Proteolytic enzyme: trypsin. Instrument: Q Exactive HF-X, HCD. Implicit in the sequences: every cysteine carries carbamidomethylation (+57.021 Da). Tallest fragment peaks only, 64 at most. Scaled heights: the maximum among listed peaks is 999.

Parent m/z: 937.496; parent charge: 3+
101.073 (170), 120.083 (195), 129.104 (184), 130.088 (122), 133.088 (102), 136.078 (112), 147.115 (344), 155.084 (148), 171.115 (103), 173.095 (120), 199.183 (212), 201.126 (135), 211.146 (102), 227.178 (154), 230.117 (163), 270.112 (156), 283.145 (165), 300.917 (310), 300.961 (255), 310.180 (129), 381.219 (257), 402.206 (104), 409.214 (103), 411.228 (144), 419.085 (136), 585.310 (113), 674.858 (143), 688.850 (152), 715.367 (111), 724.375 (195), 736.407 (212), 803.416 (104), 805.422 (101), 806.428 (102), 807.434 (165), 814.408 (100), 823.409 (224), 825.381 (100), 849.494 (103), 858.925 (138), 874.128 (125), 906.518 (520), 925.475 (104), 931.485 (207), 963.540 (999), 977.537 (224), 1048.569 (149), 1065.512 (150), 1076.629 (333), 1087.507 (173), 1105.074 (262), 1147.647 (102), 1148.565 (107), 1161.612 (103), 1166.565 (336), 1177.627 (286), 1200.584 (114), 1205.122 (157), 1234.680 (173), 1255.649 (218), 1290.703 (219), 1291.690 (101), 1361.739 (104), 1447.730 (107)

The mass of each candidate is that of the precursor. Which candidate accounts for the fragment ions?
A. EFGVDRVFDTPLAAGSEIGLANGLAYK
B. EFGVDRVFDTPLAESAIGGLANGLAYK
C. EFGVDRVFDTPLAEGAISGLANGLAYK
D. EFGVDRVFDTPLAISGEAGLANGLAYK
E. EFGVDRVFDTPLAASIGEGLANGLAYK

Choose B, EFGVDRVFDTPLAESAIGGLANGLAYK.

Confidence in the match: 99%
Peak annotations: 147.115 is y1 | 310.180 is y2 | 381.219 is y3 | 736.407 is y7 | 849.494 is y8 | 906.518 is y9 | 963.540 is y10 | 1076.629 is y11 | 1147.647 is y12 | 1234.680 is y13 | 803.416 is b7 | 402.206 is b7²⁺ | 1065.512 is b9 | 1166.565 is b10 | 688.850 is b12²⁺ | 1447.730 is b13 | 724.375 is b13²⁺ | 129.104 is y1-H2O | 130.088 is y1-NH3 | 1148.565 is b10-H2O | 715.367 is b13-H2O²⁺ | 823.409 is b15-H2O²⁺ | 858.925 is b16-H2O²⁺ | 931.485 is prec-H2O³⁺ | 211.146 is PL internal | 411.228 is PLAE internal | 120.083 is immonium F | 136.078 is immonium Y
Probably mixed in: VATQNAIEAGLGDIIDFK [z=2] - 171.115 is b2 | 409.214 is y3 | 585.310 is b6 | 807.434 is y7 | 977.537 is y9 | 1177.627 is y11 | 1290.703 is y12